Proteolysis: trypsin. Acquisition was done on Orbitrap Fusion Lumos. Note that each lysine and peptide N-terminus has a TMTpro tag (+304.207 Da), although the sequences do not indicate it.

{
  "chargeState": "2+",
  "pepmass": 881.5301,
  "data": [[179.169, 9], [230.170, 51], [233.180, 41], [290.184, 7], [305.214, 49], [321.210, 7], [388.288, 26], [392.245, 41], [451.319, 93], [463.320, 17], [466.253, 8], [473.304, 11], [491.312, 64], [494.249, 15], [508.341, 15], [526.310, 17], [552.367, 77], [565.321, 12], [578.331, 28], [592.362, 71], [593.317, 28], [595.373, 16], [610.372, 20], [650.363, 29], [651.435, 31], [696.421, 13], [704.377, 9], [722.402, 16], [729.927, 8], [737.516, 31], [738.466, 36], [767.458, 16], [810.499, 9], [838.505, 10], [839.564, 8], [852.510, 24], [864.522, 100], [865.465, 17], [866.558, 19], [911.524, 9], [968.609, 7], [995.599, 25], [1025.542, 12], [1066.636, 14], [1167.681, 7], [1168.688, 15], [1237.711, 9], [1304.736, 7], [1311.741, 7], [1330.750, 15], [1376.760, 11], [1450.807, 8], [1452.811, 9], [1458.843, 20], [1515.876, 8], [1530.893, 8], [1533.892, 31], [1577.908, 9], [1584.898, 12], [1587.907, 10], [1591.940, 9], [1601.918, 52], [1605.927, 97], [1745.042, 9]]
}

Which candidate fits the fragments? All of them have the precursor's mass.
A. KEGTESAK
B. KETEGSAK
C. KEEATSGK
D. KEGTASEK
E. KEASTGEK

C.

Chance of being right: 99%
Fragment matches: 451.319 -> y1 | 491.312 -> y2-NH3 | 305.214 -> whole tag | 737.516 -> b1 | 995.599 -> b3 | 866.558 -> b2 | 595.373 -> y3 | 767.458 -> y5 | 508.341 -> y2 | 1066.636 -> b4 | 696.421 -> y4 | 1025.542 -> y7 | 1167.681 -> b5 | 1311.741 -> b7